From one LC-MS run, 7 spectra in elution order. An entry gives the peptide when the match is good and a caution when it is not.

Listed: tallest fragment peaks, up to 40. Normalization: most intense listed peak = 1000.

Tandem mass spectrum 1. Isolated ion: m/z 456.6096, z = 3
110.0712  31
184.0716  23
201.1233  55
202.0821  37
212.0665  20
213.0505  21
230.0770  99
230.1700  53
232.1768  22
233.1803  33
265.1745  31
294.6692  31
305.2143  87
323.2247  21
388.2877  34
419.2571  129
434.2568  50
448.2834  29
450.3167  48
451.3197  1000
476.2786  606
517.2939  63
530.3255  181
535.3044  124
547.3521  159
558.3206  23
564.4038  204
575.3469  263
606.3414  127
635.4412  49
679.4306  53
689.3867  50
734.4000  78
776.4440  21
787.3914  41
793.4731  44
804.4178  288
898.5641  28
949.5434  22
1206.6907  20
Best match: [+304.2071]-NGVNDIK[+304.2071]
Estimated probability: 0.99
Molecular formula: C47[13C]14H104N12[15N]4O18
Monoisotopic mass: 1366.8066 Da
Mass error: +0.3 ppm
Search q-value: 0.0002
Interpreted peaks: 202.0821 = internal-ND-CO | 230.0770 = internal-ND | 305.2143 = whole tag | 419.2571 = b1 | 448.2834 = a2 | 451.3197 = y1 | 476.2786 = b2 | 547.3521 = a3 | 558.3206 = b3-NH3 | 564.4038 = y2 | 575.3469 = b3 | 679.4306 = y3 | 689.3867 = b4 | 776.4440 = y4-NH3 | 787.3914 = b5-NH3 | 793.4731 = y4 | 804.4178 = b5

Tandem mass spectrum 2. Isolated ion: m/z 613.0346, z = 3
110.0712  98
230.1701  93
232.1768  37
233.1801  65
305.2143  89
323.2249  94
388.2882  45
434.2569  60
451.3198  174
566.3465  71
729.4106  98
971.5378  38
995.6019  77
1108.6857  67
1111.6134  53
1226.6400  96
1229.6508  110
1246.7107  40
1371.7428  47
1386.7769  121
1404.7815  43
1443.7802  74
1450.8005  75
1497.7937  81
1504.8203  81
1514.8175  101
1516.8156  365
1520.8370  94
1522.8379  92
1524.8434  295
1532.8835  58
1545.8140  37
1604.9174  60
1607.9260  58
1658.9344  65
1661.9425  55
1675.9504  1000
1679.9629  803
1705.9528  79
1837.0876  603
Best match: [+304.2071]-EK[+304.2071]ELYDK[+304.2071]
Estimated probability: 0.90
Molecular formula: C65[13C]21H140N12[15N]6O24
Monoisotopic mass: 1836.0815 Da
Mass error: +0.3 ppm
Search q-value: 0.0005
Interpreted peaks: 305.2143 = whole tag | 434.2569 = b1 | 451.3198 = y1 | 566.3465 = y2 | 729.4106 = y3 | 971.5378 = y5 | 995.6019 = b3 | 1108.6857 = b4 | 1386.7769 = b6 | 1837.0876 = p

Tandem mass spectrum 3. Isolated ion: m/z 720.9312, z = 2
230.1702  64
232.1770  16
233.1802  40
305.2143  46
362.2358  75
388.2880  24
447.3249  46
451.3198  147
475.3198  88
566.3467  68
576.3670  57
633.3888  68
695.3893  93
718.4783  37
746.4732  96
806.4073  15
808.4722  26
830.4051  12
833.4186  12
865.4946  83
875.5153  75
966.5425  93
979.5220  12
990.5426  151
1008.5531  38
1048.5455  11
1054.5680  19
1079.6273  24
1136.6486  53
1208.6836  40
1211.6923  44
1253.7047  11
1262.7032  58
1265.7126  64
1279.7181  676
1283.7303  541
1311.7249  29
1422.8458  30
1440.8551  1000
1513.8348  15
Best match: [+304.2071]-GITGIEDK[+304.2071]
Estimated probability: 0.99
Molecular formula: C51[13C]14H111N11[15N]4O20
Monoisotopic mass: 1439.8481 Da
Mass error: -0.2 ppm
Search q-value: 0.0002
Interpreted peaks: 305.2143 = whole tag | 362.2358 = b1 | 447.3249 = a2 | 451.3198 = y1 | 475.3198 = b2 | 566.3467 = y2 | 576.3670 = b3 | 633.3888 = b4 | 695.3893 = y3 | 718.4783 = a5 | 746.4732 = b5 | 808.4722 = y4 | 865.4946 = y5 | 875.5153 = b6 | 966.5425 = y6 | 990.5426 = b7 | 1079.6273 = y7 | 1440.8551 = p

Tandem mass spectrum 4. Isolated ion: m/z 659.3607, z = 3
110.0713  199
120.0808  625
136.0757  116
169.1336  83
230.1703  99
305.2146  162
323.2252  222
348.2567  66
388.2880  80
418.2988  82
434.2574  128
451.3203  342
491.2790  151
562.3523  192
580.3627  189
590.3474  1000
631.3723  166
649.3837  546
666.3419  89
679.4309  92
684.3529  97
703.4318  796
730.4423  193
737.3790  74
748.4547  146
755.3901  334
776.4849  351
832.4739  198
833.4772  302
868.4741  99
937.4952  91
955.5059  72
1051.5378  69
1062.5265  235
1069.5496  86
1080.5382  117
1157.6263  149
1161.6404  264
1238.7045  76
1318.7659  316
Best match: [+304.2071]-EYSALSNMPVEK[+304.2071]
Estimated probability: 0.99
Molecular formula: C75[13C]14H144N16[15N]4O27S
Monoisotopic mass: 1975.0582 Da
Mass error: +1.1 ppm
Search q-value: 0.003
Interpreted peaks: 136.0757 = Y immonium | 305.2146 = whole tag | 434.2574 = b1 | 451.3203 = y1 | 562.3523 = y2-H2O | 580.3627 = y2 | 666.3419 = b3-H2O | 679.4309 = y3 | 684.3529 = b3 | 737.3790 = b4-H2O | 755.3901 = b4 | 776.4849 = y4 | 868.4741 = b5 | 937.4952 = b6-H2O | 955.5059 = b6 | 1051.5378 = b7-H2O | 1069.5496 = b7

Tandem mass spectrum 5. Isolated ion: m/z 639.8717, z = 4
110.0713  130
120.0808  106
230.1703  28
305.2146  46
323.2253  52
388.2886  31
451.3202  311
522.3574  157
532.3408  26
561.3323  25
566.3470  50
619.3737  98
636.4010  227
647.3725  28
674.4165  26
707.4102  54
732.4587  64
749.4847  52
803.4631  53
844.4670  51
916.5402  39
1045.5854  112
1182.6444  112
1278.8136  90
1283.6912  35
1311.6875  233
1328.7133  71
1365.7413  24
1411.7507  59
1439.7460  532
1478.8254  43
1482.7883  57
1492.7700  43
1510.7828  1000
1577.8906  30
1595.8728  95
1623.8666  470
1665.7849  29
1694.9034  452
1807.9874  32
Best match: [+304.2071]-QQLELEHEQALAILNAK[+304.2071]
Estimated probability: 0.99
Molecular formula: C101[13C]14H192N26[15N]4O34
Monoisotopic mass: 2555.4568 Da
Mass error: +0.3 ppm
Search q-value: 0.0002
Interpreted peaks: 110.0713 = H immonium | 305.2146 = whole tag | 451.3202 = y1 | 522.3574 = y2 | 561.3323 = b2 | 619.3737 = y3-NH3 | 636.4010 = y3 | 674.4165 = b3 | 732.4587 = y4-NH3 | 749.4847 = y4 | 803.4631 = b4 | 916.5402 = b5 | 1045.5854 = b6 | 1182.6444 = b7 | 1283.6912 = a8 | 1311.6875 = b8 | 1411.7507 = a9 | 1439.7460 = b9 | 1482.7883 = a10 | 1492.7700 = b10-H2O | 1510.7828 = b10 | 1595.8728 = a11 | 1623.8666 = b11 | 1694.9034 = b12 | 1807.9874 = b13

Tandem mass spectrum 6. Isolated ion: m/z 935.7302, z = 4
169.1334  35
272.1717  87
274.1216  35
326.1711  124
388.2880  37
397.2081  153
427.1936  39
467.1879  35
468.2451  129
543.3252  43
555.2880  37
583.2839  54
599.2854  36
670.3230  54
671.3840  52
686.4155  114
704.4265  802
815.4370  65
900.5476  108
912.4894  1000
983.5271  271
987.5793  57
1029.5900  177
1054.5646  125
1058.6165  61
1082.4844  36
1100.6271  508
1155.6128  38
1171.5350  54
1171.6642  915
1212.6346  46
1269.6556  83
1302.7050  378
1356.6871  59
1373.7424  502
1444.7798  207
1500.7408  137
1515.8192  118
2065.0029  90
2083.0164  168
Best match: [+42.0106]-AASK[+304.2071]PVEAAMAAAAAPASGNGVGSSGGTAAPGSGAGTLPR
Estimated probability: 0.99
Molecular formula: C150[13C]7H260N46[15N]2O55S
Monoisotopic mass: 3738.8920 Da
Mass error: -0.1 ppm
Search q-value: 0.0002
Interpreted peaks: 272.1717 = y2 | 274.1216 = internal-AAM | 326.1711 = internal-PVE | 397.2081 = internal-PVEA | 427.1936 = internal-PASGN | 468.2451 = internal-PVEAA | 543.3252 = y5 | 599.2854 = internal-PVEAAM | 671.3840 = y7 | 686.4155 = b4-H2O | 704.4265 = b4 | 815.4370 = y9 | 900.5476 = b6 | 912.4894 = y10 | 983.5271 = y11 | 1029.5900 = b7 | 1054.5646 = y12 | 1100.6271 = b8 | 1155.6128 = y13 | 1171.6642 = b9 | 1212.6346 = y14 | 1269.6556 = y15 | 1302.7050 = b10 | 1356.6871 = y16 | 1373.7424 = b11 | 1444.7798 = b12 | 1500.7408 = y18 | 1515.8192 = b13 | 2065.0029 = y25-H2O | 2083.0164 = y25

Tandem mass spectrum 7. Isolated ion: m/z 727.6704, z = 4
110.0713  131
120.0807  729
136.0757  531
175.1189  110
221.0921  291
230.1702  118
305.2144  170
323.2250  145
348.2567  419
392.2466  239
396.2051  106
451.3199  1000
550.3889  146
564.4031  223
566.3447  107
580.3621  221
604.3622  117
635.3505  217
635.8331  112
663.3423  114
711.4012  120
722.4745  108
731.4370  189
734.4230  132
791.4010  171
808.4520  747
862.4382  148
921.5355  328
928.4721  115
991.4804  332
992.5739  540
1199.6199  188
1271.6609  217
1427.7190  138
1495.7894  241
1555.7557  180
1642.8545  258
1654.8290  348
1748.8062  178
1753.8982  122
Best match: [+304.2071]-VGAAGAFLSPPGLLAVFGGQDLNK[+304.2071]
Estimated probability: 0.60
Competing matches: [+304.2071]-GPPGRC[+57.0215]IPGPRGTQGLPGLNGLK[+304.2071] 0.05
Interpreted peaks, taking the likeliest candidate: 120.0807 = F immonium | 305.2144 = whole tag | 451.3199 = y1 | 731.4370 = b6 | 921.5355 = y5

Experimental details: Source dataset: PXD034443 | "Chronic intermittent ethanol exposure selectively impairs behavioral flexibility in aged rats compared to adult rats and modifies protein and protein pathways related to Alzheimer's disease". The sample was taken from Rattus norvegicus. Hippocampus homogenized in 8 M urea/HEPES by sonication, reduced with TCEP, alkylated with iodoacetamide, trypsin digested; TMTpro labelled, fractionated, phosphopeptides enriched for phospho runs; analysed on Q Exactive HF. The proteins had been digested by trypsin. Instrument for these spectra: Q Exactive HF.